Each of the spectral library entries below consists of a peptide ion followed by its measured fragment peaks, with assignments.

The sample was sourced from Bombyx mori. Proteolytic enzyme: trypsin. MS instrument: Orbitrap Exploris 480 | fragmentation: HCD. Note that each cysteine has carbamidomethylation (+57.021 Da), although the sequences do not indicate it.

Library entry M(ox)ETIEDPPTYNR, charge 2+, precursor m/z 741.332
167.081	1	?
175.119	6	y1
183.113	2	?
185.093	3	?
186.124	1	?
187.145	5	int TI-CO
195.076	2	?
201.124	3	?
213.088	4	b2-CH4SO
215.139	3	int TI
235.156	6	?
245.077	2	int ED
249.091	8	a2
258.145	2	?
259.075	7	b2-H2O
261.157	2	?
263.151	4	?
277.086	21	b2
289.162	2	y2
296.125	1	?
314.137	3	b3-CH4SO
333.189	3	?
354.168	2	?
360.123	13	b3-H2O
374.194	4	y6^2+
378.131	12	b3
378.180	2	?
445.214	3	?
447.220	4	?
452.223	1	y3
459.208	2	int TIED
463.224	2	?
473.207	4	b4-H2O
518.237	1	?
538.210	1	?
591.285	1	?
609.240	3	?
610.284	6	?
650.332	5	y5
671.295	1	b6-CH4SO
675.314	1	?
677.330	2	?
687.342	1	?
703.352	1	?
709.355	3	?
723.322	8	?
729.367	2	y6-H2O
730.353	5	y6-NH3
732.349	2	?
732.855	3	?
733.367	2	?
735.287	1	b6
744.321	2	?
747.381	100	y6
772.308	4	?
862.410	5	y7
871.379	3	?
872.406	3	?
991.450	9	y8
1104.531	7	y9
1149.547	2	?
1205.587	6	y10
1218.520	3	?
1334.588	1	?
Probability: 0.99

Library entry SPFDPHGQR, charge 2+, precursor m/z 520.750
110.072	2	imm H
112.087	1	imm R-NH3
116.071	2	?
120.081	8	imm F
126.055	1	?
129.103	7	?
130.086	1	?
131.082	1	?
136.076	6	?
141.066	1	?
141.102	1	?
147.113	2	?
157.097	11	a2
159.077	2	?
169.061	7	?
175.119	9	y1
185.093	8	b2
187.072	20	?
187.107	1	?
217.134	3	?
235.117	2	?
245.129	1	?
249.133	3	y4^2+
254.152	4	?
255.149	1	?
272.165	2	?
282.145	1	?
284.125	1	?
288.654	1	?
297.660	7	y5^2+
300.155	3	?
303.178	2	y2
310.142	2	?
314.151	3	b3-H2O
322.162	22	?
332.161	2	b3
349.151	1	?
360.155	5	int PFD
360.201	3	y3
362.176	1	?
370.689	100	?
431.238	11	?
440.263	3	?
447.188	4	b4
477.235	5	y8^2+
487.264	4	?
497.260	2	y4
508.709	2	?
511.745	2	precursor-H2O^2+
546.265	7	?
558.306	4	?
566.260	2	?
577.284	2	y5-NH3
584.273	2	?
594.312	35	y5
608.354	2	?
626.288	2	?
643.317	50	?
680.337	1	?
709.339	6	y6
722.362	2	?
723.348	6	?
740.371	63	?
856.405	6	y7
Probability: 0.99

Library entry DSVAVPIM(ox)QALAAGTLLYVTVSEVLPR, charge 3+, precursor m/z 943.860
201.124	3	int VT
203.067	6	b2
235.145	5	int YV-CO
255.146	6	y2-NH3
256.127	3	?
261.157	5	?
263.140	43	int YV
272.173	59	y2
277.156	4	int LY
284.125	41	b3-H2O
286.140	11	?
302.136	42	b3
346.177	5	int YVT-H2O
354.205	6	?
355.161	10	b4-H2O
357.176	3	?
358.181	12	int PIM(ox)
364.188	7	int YVT
373.173	100	b4
385.257	21	y3
423.226	5	?
427.221	5	?
444.248	10	a5
454.230	12	b5-H2O
472.242	34	b5
484.326	11	y4
486.241	10	int PIM(ox)Q
533.292	7	?
552.267	7	?
557.277	16	int PIM(ox)QA
570.279	5	?
598.840	4	?
613.368	17	y5
642.358	4	?
670.363	15	int PIM(ox)QAL
700.401	34	y6
741.399	17	?
756.361	4	?
769.412	3	?
799.470	23	y7
812.438	16	?
855.436	4	?
869.456	7	?
887.524	4	?
900.518	49	y8
952.497	17	?
970.505	8	?
999.587	37	y9
1015.582	5	?
1065.582	13	y20-H2O^2+
1083.592	6	?
1114.653	5	?
1162.650	48	y10
1178.673	4	?
1196.678	10	?
1275.735	24	y11
1300.734	4	?
1359.748	4	?
1388.819	7	y12
1546.890	11	y14
1617.925	10	y15
1688.975	10	y16
1689.954	8	?
1802.047	5	y17
Probability: 0.90

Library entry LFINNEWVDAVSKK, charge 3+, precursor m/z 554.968
159.092	55	imm W
169.134	41	?
171.113	9	?
171.150	7	?
175.120	17	?
181.097	8	?
185.165	14	?
199.145	20	?
207.113	19	?
211.181	88	?
216.135	24	?
217.137	36	?
223.156	7	?
226.157	9	?
227.177	7	?
228.136	14	?
228.178	11	?
229.094	10	?
233.165	76	a2
239.175	14	?
244.166	100	?
245.131	11	?
251.151	15	?
260.198	8	?
261.160	29	b2
275.209	7	y2
294.150	11	?
347.232	8	?
357.253	18	?
358.135	13	int NNE
362.242	20	y3
376.236	22	?
404.738	33	?
436.738	48	?
461.312	9	y4
523.826	10	?
532.348	15	y5
533.340	9	?
558.329	14	?
579.328	15	?
604.371	12	?
622.326	19	?
645.330	11	y11^2+
647.373	45	y6
662.362	7	?
671.415	20	?
704.407	11	?
731.379	7	b6
735.408	22	?
746.444	31	y7
751.434	8	?
790.464	12	?
808.469	45	?
811.392	7	?
817.495	11	?
853.454	17	?
865.479	25	?
872.468	46	?
875.430	12	?
910.489	7	?
932.524	27	y8
1061.562	8	y9
1175.612	11	y10
1289.656	7	y11
Probability: 0.99

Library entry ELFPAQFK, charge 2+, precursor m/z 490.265
110.072	4	?
120.081	100	imm F
128.108	3	?
129.066	2	?
129.103	13	y1-H2O
130.067	2	?
130.087	8	y1-NH3
136.076	4	?
141.066	3	?
141.103	3	int PA-CO
146.064	2	?
147.113	11	y1
159.092	3	?
166.087	10	?
169.097	4	int PA
171.113	2	?
173.129	9	?
175.120	4	?
183.150	3	?
185.166	8	?
197.129	13	?
200.104	4	int AQ
201.124	2	?
207.113	2	?
215.140	43	a2
217.134	2	int FP-CO
225.124	7	b2-H2O
233.127	2	?
233.166	2	?
243.135	13	b2
244.133	3	?
245.130	2	int FP
253.119	7	?
260.138	2	?
269.161	2	?
294.182	8	y2
295.669	24	y5^2+
297.156	20	int PAQ
316.166	2	int FPA
364.159	2	?
369.204	2	y6^2+
371.245	2	?
404.231	5	y3-H2O
405.215	6	y3-NH3
416.231	4	?
422.241	6	y3
427.199	2	?
443.731	2	?
444.226	10	int FPAQ
470.300	2	?
493.278	14	y4
549.247	2	?
556.781	4	?
563.302	2	?
573.309	2	y5-NH3
590.332	42	y5
592.328	2	?
600.390	4	?
628.809	2	?
694.374	3	?
735.328	2	?
737.401	10	y6
886.466	2	?
944.530	3	?
Probability: 0.99